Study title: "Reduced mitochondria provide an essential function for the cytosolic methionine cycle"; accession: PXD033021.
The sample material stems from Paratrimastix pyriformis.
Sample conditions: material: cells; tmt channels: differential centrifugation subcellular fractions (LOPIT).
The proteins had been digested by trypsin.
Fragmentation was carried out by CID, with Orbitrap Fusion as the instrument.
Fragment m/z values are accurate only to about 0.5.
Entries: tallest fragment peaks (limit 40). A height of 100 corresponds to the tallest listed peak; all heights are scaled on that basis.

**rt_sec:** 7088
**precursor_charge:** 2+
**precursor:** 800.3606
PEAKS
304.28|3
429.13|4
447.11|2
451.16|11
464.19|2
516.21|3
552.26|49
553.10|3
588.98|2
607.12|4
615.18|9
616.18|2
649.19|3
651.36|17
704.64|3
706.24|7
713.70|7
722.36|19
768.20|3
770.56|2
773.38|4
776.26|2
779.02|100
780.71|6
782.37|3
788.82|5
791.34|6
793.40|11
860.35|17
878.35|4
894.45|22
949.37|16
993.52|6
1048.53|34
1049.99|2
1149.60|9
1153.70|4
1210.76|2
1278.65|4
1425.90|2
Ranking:
* (+42.01)-MESGC(+57.02)VTAAVTFER: 0.99
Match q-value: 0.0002 | Observed mass: 1598.707 Da
Assignments: {"y(2)": 304.28, "b(4)-H2O": 429.13, "b(4)": 447.11, "y(3)": 451.16, "y(4)": 552.26, "y(4) isotope": 553.10, "b(5)": 607.12, "y(5)": 651.36, "b(6)": 706.24, "y(6)": 722.36, "p-H2O++": 791.34, "y(7)": 793.40, "b(8)-H2O": 860.35, "b(8)": 878.35, "y(8)": 894.45, "b(9)": 949.37, "y(9)": 993.52, "b(10)": 1048.53, "b(11)": 1149.60, "y(10)": 1153.70, "b(12)-H2O": 1278.65}